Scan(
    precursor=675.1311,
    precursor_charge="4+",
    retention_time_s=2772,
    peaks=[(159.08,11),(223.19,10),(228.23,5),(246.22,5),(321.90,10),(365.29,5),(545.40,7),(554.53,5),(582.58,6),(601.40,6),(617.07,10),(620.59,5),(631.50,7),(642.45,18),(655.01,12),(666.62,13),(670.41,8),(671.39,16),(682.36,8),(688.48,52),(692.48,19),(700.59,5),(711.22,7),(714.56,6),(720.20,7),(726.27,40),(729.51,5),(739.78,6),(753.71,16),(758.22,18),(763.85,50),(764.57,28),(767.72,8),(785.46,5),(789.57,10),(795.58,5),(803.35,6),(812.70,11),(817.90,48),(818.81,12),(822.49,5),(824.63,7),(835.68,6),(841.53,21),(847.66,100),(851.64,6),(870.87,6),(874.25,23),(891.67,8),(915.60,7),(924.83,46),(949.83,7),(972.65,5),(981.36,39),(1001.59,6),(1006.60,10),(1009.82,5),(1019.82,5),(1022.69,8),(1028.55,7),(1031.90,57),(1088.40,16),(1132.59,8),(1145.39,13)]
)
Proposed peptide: SASYNLTLTLQKSKRPAPVPTATPR
Assignment confidence: high, 99%
Modified residues: none
Formula: C119H201N35O36
Intensity explained: 52%
Bonds covered: 13 of 24
Species: Pogona vitticeps
Measured neutral mass: 2696.495 Da
Stretches of unproven order: S1-A2, K12-R15, P16-V19, T21-R25
Annotated peaks: [(159.08, "b2"), (228.23, "b3-H2O"), (246.22, "b3"), (321.90, "y6++"), (545.40, "y5"), (617.07, "y17+++"), (642.45, "y6"), (688.48, "y19+++"), (726.27, "y20+++"), (753.71, "y14++"), (763.85, "y21+++"), (817.90, "y15++"), (874.25, "y16++"), (915.60, "y17-H2O++"), (924.83, "y17++"), (981.36, "y18++"), (1006.60, "y10"), (1022.69, "y19-H2O++"), (1028.55, "b19++"), (1031.90, "y19++"), (1088.40, "y20++"), (1145.39, "y21++")]

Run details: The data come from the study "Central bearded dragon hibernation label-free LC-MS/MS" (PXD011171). Source species: Pogona vitticeps. Cleaved with trypsin. Tandem mass spectra were obtained on Orbitrap Fusion Lumos. Fragment tolerance: 0.5 m/z.